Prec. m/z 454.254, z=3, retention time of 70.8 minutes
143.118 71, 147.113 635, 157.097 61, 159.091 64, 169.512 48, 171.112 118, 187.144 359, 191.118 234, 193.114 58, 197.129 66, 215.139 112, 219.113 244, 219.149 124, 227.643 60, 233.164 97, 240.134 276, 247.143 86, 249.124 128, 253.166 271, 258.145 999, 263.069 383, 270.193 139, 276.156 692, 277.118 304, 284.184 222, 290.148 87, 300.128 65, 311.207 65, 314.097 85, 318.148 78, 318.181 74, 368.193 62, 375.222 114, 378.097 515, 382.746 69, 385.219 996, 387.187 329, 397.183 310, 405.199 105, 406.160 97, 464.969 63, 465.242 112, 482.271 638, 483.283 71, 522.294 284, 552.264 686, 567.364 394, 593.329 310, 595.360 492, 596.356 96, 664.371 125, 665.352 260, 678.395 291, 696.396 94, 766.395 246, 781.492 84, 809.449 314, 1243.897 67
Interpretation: IRDPLTLFEEK (prob. 0.99)
Modified residues: none; Explained intensity: 63%; Bonds covered: 9 of 10; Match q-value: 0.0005; From protein: Glutamate--cysteine ligase catalytic subunit (GCLC, P48506); Species: Homo sapiens; Precursor neutral mass: 1359.740 Da; Peptide ends: one end was not made by the enzyme; Residues whose order the peaks leave open: I1-R2
Peak identities:
147.113	y1
276.156	y2
405.199	y3
552.264	y4
665.352	y5
766.395	y6
270.193	b2
385.219	b3
193.114	b3(2+)
482.271	b4
595.360	b5
696.396	b6
258.145	y2-H2O
387.187	y3-H2O
253.166	b2-NH3
368.193	b3-NH3
465.242	b4-NH3
678.395	b6-H2O
567.364	a5
187.144	int(LT-CO)
197.129	int(LT-H2O)
215.139	int(LT)
249.124	int(FE-CO)
277.118	int(FE)
406.160	int(FEE)

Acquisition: Sample organism: Homo sapiens. Digestion protease: trypsin. Fragment spectra were generated by HCD and measured on Q Exactive.